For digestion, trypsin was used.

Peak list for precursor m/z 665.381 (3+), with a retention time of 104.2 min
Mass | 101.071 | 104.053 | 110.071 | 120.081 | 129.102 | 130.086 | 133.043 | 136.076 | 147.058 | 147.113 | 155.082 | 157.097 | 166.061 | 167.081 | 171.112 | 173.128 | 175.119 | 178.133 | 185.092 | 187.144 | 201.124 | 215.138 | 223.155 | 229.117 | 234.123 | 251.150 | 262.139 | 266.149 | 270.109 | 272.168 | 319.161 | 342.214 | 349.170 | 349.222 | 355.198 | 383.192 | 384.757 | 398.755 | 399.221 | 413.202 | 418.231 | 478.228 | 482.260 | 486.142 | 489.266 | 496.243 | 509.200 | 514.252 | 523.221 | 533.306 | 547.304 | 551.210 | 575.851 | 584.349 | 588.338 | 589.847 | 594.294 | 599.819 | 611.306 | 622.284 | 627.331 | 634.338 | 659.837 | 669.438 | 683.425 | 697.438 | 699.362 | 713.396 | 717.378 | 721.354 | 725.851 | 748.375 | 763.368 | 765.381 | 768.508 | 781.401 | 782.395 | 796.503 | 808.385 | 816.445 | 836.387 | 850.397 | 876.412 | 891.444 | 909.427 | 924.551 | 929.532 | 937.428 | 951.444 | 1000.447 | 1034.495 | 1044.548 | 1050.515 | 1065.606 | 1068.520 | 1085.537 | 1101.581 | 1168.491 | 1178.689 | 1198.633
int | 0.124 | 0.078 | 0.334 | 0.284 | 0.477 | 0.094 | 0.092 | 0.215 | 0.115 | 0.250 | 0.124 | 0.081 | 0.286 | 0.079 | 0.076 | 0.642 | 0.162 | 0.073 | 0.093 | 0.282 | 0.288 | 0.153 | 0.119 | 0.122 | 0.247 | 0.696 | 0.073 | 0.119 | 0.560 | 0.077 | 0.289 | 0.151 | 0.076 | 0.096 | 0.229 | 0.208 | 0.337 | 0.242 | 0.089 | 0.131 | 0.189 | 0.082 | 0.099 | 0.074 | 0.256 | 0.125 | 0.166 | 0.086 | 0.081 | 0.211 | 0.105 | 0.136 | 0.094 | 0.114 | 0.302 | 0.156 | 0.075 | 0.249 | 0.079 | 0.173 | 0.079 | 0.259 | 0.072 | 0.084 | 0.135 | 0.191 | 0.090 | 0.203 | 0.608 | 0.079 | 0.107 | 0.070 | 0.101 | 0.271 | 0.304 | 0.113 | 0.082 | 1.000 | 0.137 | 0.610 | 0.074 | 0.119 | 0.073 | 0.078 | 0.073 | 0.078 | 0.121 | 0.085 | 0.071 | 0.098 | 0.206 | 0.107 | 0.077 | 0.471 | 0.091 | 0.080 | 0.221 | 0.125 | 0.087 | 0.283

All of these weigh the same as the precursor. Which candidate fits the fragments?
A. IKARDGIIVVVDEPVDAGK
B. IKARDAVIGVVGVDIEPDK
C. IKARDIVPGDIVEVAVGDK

C = IKARDIVPGDIVEVAVGDK.

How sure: firm
Annotation: 147.113 = y1, 262.139 = y2, 319.161 = y3, 418.231 = y4, 489.266 = y5, 588.338 = y6, 717.378 = y7, 816.445 = y8, 929.532 = y9, 1044.548 = y10, 1101.581 = y11, 1198.633 = y12, 599.819 = y12^2, 584.349 = b5, 697.438 = b6, 349.222 = b6^2, 796.503 = b7, 398.755 = b7^2, 1065.606 = b10, 533.306 = b10^2, 1178.689 = b11, 589.847 = b11^2, 129.102 = y1-H2O, 130.086 = y1-NH3, 699.362 = y7-H2O, 669.438 = a6, 768.508 = a7, 270.109 = internal PGD, 383.192 = internal PGDI, 399.221 = internal VEVA, 482.260 = internal PGDIV, 611.306 = internal PGDIVE